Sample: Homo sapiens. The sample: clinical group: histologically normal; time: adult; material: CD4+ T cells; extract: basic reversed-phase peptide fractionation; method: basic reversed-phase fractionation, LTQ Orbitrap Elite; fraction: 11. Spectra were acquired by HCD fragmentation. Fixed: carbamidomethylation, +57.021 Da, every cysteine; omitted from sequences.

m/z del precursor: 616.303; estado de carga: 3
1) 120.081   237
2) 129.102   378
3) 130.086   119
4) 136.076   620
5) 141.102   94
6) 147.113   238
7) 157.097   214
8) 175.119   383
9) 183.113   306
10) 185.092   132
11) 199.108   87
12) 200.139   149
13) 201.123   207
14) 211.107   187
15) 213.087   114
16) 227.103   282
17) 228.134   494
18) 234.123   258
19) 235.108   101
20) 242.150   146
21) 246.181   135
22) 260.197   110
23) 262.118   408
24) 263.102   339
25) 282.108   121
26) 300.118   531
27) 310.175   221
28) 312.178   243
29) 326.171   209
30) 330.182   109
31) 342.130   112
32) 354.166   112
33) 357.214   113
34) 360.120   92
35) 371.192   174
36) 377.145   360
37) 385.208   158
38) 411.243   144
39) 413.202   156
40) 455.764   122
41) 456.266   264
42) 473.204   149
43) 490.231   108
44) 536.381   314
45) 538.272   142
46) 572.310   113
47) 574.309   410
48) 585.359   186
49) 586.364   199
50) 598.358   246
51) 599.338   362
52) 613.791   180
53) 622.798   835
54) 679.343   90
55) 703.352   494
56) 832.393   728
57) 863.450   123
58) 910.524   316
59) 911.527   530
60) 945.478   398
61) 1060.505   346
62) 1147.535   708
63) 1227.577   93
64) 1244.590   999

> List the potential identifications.
INFDLPSDIEEYVHR - firm

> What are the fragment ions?
175.119	y1
312.178	y2
411.243	y3
574.309	y4
703.352	y5
832.393	y6
945.478	y7
1060.505	y8
1147.535	y9
1244.590	y10
622.798	y10²⁺
679.343	y11²⁺
228.134	b2
490.231	b4
613.791	y10-H2O²⁺
211.107	b2-NH3
473.204	b4-NH3
200.139	a2
157.097	internal PS-CO
185.092	internal PS
234.123	internal NF-CO
235.108	internal FD-CO
262.118	internal NF
263.102	internal FD
282.108	internal PSD-H2O
300.118	internal PSD
326.171	internal DLP
377.145	internal NFD
413.202	internal DLPS
120.081	Imm-F
136.076	Imm-Y

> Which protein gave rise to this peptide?
ATP-dependent RNA helicase DDX3X (DDX3X, O00571), residues 514 to 528; it is shared, with other genes numbering 1.

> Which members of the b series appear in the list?
b2 and b4.